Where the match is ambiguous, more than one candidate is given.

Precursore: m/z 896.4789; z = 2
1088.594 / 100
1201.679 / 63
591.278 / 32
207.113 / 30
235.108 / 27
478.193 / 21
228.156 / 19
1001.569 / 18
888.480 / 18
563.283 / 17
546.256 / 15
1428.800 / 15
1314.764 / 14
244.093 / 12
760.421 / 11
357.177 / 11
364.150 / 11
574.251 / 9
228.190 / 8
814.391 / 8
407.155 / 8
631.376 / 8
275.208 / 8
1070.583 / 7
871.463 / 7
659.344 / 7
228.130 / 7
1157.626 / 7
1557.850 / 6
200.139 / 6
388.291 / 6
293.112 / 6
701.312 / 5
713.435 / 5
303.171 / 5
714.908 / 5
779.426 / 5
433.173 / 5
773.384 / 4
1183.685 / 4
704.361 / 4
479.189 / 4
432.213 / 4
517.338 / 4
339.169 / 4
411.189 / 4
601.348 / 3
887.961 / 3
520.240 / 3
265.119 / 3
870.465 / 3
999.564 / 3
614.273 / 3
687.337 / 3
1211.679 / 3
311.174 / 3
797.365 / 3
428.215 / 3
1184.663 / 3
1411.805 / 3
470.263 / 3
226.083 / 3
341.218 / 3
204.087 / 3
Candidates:
#1 AYENLISLQENELKK	confident, 99%
Molecular formula: C79H130N20O27; Monoisotopic mass: 1790.9414 Da; Mass error: +1.0 ppm; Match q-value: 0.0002; Neutral mass: 1790.943 Da; Order not fixed by the main ion series: A1-Y2
Peak assignments:
275.208: y2+
388.291: y3+
517.338: y4+
631.376: y5+
760.421: y6+
888.480: y7+
1001.569: y8+
1088.594: y9+
1201.679: y10+
601.348: y10++
1314.764: y11+
1428.800: y12+
714.908: y12++
1557.850: y13+
779.426: y13++
235.108: b2+
364.150: b3+
478.193: b4+
591.278: b5+
704.361: b6+
870.465: y7-H2O+
1070.583: y9-H2O+
1184.663: y10-NH3+
574.251: b5-NH3+
687.337: b6-NH3+
773.384: b7-H2O+
207.113: a2+
563.283: a5+
887.961: precursor-NH3++
226.083: int EN-H2O
244.093: int EN
265.119: int YE-CO
293.112: int YE
339.169: int ENL-H2O
341.218: int NLI
357.177: int ENL
407.155: int YEN
470.263: int ENLI
520.240: int YENL

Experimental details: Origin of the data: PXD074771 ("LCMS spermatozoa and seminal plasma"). Source organism: Equus caballus. Recorded for this sample: material: seminal plasma. Cleavage enzyme: trypsin. Instrument: Q Exactive HF; fragmentation: HCD.